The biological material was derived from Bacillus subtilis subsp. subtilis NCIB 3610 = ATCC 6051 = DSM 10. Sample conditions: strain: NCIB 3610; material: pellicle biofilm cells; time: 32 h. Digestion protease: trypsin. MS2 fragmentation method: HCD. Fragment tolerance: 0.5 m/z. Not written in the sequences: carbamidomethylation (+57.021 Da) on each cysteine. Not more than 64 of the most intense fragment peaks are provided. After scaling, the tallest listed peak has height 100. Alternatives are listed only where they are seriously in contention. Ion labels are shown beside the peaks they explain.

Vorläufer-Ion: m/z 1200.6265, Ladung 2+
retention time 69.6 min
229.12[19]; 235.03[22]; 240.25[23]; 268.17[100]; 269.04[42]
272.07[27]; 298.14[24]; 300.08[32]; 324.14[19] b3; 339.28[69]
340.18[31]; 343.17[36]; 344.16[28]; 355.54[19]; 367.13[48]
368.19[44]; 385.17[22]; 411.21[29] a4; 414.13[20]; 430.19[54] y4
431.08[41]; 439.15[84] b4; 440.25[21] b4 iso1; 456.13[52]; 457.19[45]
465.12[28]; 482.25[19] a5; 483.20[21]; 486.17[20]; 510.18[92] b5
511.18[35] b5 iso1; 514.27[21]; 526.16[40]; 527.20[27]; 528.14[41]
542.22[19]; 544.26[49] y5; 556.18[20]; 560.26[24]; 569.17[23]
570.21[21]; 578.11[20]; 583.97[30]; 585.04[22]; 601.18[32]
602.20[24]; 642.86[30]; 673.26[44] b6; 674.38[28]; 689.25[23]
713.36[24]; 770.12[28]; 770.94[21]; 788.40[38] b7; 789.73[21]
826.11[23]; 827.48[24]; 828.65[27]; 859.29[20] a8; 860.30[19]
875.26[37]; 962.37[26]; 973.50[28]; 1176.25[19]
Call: [Gln->pyro-Glu]-QVLDAYDVSPLPTTFLINPEGK (confidence 90%)
Mods: cyclisation to pyroglutamate on the N-terminus
Molecular formula: C111H170N24O35
Error: +5.2 ppm
Share of listed intensity explained: 25%
Bond coverage: 7 of 21
Species: Bacillus subtilis
Precursor neutral mass: 2399.238 Da
Residues the ladder does not order: Q1-L3, V8-I17, P19-K22